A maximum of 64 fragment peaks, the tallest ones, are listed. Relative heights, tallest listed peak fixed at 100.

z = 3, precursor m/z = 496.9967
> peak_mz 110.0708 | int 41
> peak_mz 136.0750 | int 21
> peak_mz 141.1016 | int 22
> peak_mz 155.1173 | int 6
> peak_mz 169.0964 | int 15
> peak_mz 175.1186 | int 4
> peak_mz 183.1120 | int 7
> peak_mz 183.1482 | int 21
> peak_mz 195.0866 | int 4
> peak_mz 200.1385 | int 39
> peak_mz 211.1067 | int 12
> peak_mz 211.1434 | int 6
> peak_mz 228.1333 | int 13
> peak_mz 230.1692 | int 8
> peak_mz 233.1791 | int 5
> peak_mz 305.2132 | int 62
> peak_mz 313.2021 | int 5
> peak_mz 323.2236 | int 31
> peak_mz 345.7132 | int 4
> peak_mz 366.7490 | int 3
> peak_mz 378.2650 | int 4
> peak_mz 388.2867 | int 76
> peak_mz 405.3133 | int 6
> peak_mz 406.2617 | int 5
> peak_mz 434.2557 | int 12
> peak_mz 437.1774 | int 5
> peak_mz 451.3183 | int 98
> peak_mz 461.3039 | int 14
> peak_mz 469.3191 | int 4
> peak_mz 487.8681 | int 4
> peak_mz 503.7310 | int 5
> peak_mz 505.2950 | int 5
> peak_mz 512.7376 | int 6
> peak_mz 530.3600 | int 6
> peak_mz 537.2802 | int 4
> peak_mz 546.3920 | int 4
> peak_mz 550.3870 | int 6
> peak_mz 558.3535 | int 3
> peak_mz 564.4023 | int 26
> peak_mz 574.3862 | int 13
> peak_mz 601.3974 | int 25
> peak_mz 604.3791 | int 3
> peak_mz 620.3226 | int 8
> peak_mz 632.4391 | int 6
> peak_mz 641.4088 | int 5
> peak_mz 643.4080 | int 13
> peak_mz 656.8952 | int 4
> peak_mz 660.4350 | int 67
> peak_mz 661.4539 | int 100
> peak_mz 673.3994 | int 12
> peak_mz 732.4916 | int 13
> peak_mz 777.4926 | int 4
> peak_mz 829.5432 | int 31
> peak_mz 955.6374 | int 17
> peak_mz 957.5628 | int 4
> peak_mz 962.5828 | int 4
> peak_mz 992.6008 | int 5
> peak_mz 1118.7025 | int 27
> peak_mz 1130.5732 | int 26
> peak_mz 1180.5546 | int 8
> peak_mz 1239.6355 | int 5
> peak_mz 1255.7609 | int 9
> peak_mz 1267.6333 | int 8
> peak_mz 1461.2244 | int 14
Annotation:
internal-PA-28: 141.10
internal-PA: 169.10
internal-PI-28: 183.15
a2: 200.14
b2-17: 211.11
internal-PI: 211.14
b2: 228.13
tag ion: 305.21
y4^2: 366.75
y1: 451.32
internal-K(tmtpro)P: 530.36
y2-18: 546.39
y2: 564.40
internal-K(tmtpro)PA: 601.40
a3: 632.44
b3-17: 643.41
b3: 660.44
y3: 661.45
y4: 732.49
y5: 829.54
Sequences that fit:
#1 NLK(tmtpro)PAPIK(tmtpro) (99%)
Molecular formula: C57[13C]14H123N13[15N]4O16 | Calculated mass: 1487.9685 Da | Precursor mass error: -0.1 ppm | Backbone bonds with an ion: 6 of 7 | Protein: Pregnancy zone protein (Pzp, Q61838) | Residues: 1460-1467 | Organism: Mus musculus | Observed mass: 1487.968 Da

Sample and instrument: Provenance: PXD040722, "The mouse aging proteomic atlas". Source species: Mus musculus. Recorded for this sample: strain: C57BL/6J; genotype: wild type; mixed in run: ages 6, 15, 24 and 30 months. Proteolysis was carried out with trypsin. The measurements were made on Orbitrap Fusion Lumos.